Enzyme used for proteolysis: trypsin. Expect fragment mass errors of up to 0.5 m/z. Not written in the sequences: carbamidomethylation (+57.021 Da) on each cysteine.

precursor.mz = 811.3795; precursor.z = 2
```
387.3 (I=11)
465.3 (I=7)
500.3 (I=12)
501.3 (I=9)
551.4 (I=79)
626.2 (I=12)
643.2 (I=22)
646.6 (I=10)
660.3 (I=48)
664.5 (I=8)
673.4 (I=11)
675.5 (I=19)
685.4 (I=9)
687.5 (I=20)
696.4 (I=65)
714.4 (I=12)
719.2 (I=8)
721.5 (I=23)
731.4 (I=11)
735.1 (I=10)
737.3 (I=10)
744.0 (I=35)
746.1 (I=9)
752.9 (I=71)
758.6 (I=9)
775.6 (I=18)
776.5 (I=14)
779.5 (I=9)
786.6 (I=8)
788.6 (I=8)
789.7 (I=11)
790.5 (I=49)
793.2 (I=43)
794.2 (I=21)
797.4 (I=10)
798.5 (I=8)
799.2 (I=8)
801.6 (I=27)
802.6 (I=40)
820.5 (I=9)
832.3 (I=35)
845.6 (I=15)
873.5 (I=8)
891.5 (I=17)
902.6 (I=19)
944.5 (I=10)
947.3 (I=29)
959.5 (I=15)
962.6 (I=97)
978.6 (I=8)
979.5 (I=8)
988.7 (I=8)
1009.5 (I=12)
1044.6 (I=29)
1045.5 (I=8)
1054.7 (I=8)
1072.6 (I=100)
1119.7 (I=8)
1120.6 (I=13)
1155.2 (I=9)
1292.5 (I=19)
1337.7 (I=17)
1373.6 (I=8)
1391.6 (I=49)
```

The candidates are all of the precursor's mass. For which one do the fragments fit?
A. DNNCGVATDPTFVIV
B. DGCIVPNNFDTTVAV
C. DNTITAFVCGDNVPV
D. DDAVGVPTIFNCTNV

Final answer: A, DNNCGVATDPTFVIV. For the b and y ions, the match counts are 11 for A, 0 for B, 0 for C and 1 for D.

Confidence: confident
Fragment matches: 675.5 y6, 790.5 y7, 891.5 y8, 962.6 y9, 660.3 b6, 731.4 b7, 832.3 b8, 947.3 b9, 1044.6 b10, 1292.5 b12, 1391.6 b13, 873.5 y8-H2O, 643.2 b6-NH3, 714.4 b7-NH3, 1373.6 b13-H2O, 802.6 prec-H2O^2+, 1045.5 b10 13C